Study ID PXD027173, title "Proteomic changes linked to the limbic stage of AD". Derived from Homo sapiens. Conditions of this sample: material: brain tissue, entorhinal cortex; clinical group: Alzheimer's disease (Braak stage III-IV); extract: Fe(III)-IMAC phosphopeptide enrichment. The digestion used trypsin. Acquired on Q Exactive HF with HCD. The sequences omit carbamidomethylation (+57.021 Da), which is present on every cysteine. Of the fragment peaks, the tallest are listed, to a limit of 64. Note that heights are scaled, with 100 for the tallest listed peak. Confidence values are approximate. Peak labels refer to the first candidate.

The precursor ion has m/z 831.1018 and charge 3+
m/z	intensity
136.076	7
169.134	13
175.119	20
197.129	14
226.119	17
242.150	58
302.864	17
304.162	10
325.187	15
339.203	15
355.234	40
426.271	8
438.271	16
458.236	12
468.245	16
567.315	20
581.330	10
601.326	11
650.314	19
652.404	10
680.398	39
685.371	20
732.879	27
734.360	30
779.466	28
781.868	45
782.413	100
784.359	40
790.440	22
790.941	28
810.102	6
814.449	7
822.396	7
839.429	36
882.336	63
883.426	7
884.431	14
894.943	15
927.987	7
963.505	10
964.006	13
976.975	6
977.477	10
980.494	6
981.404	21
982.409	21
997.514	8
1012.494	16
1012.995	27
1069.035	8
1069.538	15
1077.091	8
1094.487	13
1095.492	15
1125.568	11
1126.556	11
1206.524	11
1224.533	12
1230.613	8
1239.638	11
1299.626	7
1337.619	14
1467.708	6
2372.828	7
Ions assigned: y1 +R at 175.119 | y4 +PAD at 458.236 | y11 at 1299.626 | y11^2 at 650.314 | y13 +PA at 1467.708 | y13^2 at 734.360 | y15^2 +PI at 839.429 | y17^2 +M(ox)Q at 976.975 | y18^2 +A at 1012.494 | y19^2 +I at 1069.035 | b2 +IQ at 242.150 | b3 +L at 355.234 | b7 at 814.449 | y11-H3PO4^2 at 601.326 | y13-H3PO4^2 at 685.371 | y15-H3PO4^2 at 790.440 | y16-NH3^2 at 894.943 | y17-H3PO4^2 at 927.987 | y18-H3PO4^2 at 963.505 | y18-CH4SO^2 at 980.494 | int(PVQ) at 325.187 | int(QPI) at 339.203 | int(QLIA) at 426.271 | y15-H3PO4^2 M+1 at 790.941 | y18-H3PO4^2 M+1 at 964.006 | y17^2 M+1 at 977.477 | y18^2 M+1 at 1012.995 | y19^2 M+1 at 1069.538
Top candidate: IQLIAM(ox)QPIPAPPVQRPS(ph)PADR
Assignment confidence: 90%
Next best: none
Backbone bonds with an ion: 9 of 21 | Species: Homo sapiens